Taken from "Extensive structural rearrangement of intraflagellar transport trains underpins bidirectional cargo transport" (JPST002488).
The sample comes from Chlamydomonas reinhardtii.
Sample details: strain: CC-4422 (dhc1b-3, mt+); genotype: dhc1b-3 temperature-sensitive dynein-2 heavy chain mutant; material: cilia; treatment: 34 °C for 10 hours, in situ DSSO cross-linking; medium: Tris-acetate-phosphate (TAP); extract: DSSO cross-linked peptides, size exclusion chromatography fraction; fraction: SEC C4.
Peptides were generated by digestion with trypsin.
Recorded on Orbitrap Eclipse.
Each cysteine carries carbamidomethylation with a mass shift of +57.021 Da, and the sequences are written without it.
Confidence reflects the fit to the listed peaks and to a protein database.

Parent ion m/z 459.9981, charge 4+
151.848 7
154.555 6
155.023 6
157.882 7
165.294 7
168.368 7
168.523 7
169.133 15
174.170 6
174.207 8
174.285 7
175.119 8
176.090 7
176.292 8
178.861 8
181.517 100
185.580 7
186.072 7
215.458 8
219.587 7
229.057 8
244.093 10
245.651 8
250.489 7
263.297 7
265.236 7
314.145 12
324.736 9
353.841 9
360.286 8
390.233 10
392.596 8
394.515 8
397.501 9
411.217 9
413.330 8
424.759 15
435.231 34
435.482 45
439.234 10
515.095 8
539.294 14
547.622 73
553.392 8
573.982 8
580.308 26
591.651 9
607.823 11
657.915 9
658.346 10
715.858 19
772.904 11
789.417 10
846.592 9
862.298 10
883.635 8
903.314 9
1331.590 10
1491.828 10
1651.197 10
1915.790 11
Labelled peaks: y1 = 175.119 | y7 2+ = 424.759 | y9 2+ = 539.294 | y10 2+ = 607.823 | y11 2+ = 658.346 | y11 3+ = 439.234 | y12 2+ = 715.858 | y14 3+ = 547.622 | y15 4+ = 435.231 | a2 = 169.133 | y15 4+ isotope = 435.482
ID: VPPLDTHNDGYLALRR
ID confidence: probable, 90%
PTMs: none; Elemental formula: C81H129N25O24; Error: -0.5 ppm; Explained intensity: 33%; Bonds covered: 8 of 15; Taxon: Chlamydomonas reinhardtii; Neutral mass: 1835.963 Da; Order not shown by the fragments: P3-L4, N8-D9, G10-R15